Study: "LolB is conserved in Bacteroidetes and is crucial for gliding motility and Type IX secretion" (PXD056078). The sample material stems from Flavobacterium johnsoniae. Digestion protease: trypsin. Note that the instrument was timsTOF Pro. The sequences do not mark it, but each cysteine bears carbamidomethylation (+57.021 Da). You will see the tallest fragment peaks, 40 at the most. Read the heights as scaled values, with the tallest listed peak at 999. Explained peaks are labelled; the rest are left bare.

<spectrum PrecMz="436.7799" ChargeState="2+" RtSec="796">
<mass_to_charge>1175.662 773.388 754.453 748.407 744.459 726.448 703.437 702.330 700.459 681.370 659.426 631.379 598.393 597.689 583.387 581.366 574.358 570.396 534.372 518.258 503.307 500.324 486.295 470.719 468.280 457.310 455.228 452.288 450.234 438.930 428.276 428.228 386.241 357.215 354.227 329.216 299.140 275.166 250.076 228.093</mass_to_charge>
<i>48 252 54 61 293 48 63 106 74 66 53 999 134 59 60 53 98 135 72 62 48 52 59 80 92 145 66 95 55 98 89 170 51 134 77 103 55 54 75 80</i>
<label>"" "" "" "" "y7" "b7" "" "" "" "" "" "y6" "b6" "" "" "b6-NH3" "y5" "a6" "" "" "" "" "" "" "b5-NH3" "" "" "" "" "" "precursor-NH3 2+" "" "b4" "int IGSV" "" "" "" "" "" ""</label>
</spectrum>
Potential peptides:
1. KIGSVIQK [99%]
Modified residues: none; Elemental formula: C39H73N11O11; Calculated monoisotopic mass: 871.5491 Da; Mass error: -4.4 ppm; Intensity explained: 48%; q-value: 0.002